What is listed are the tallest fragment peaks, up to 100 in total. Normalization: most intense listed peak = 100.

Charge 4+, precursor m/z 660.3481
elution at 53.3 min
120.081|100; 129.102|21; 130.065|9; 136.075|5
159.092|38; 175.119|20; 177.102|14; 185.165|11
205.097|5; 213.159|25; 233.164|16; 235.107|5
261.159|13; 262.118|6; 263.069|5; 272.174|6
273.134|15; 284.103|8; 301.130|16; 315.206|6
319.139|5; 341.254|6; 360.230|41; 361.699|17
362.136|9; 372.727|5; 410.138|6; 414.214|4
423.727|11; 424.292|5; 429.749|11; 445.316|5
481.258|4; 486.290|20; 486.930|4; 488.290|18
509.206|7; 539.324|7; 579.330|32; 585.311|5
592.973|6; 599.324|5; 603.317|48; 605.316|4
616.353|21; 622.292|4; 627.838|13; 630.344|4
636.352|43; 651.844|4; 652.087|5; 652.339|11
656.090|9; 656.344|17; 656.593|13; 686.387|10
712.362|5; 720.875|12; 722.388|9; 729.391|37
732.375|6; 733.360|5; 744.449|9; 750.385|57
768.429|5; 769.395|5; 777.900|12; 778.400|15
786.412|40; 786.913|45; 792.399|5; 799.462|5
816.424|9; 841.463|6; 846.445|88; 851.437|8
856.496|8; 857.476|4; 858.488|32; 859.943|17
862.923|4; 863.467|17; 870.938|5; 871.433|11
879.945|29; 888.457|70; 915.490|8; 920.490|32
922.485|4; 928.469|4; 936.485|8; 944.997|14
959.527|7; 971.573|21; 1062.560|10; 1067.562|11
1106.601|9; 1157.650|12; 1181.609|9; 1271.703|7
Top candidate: KIVM[+15.9949]DFLGFNWNWINKQQGKR
Confidence in the match: 99%
Modified residues: oxidation on M4 | Elemental formula: C122H184N34O30S | Calculated monoisotopic mass: 2637.3638 Da | Matched intensity: 82% | Organism: Homo sapiens | Neutral mass: 2637.363 Da | Residues the ladder does not order: K1-V3, Q17-K20
Peak annotations: Imm-F at 120.081; b7-NH3 at 846.445; y14++ at 888.457; b6 at 750.385; b5 at 603.317; y12++ isotope at 786.913; y10++ at 636.352; y12++ at 786.412; Imm-W at 159.092; y11++ at 729.391; b8 at 920.490; y7 at 858.488; y9++ at 579.330; y14-NH3++ at 879.945; int. IV at 213.159; y8 at 971.573; y5 at 616.353; y1 at 175.119; y8++ at 486.290; b4 at 488.290; p-NH3++++ isotope at 656.344; y13++ at 859.943; b7 at 863.467; int. NW at 301.130; int. FL-CO at 233.164; int. NW-CO at 273.134; y12-NH3++ isotope at 778.400; y15++ at 944.997; int. GF-CO at 177.102; y10-NH3++ at 627.838; p-NH3++++ 2nd isotope at 656.593; int. FL at 261.159; y12-NH3++ at 777.900; y9 at 1157.650; y11-NH3++ at 720.875; y7++ at 429.749; b7-NH3++ at 423.727; int. IV-CO at 185.165; b9 at 1067.562; b6-CH4SO at 686.387; p-NH3++++ at 656.090; a6 at 722.388; b10 at 1181.609; y6 at 744.449; int. VM[+15.9949]D at 362.136; b8-CH4SO at 856.496; y15-NH3++ at 936.485; y13-NH3++ at 851.437; y10 at 1271.703; int. VM[+15.9949]DF at 509.206; y7-NH3 at 841.463; b6-H2O at 732.375; int. M[+15.9949]DF at 410.138; int. FN at 262.118; b3 at 341.254; y5-NH3 at 599.324; int. M[+15.9949]D at 263.069; int. GF at 205.097; y6++ at 372.727; b6-NH3 at 733.360; b4-CH4SO at 424.292; int. GFN at 319.139; b5-H2O at 585.311; int. NWI at 414.214

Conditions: The sample was sourced from Homo sapiens. The digest was prepared with trypsin. Fragmented using HCD.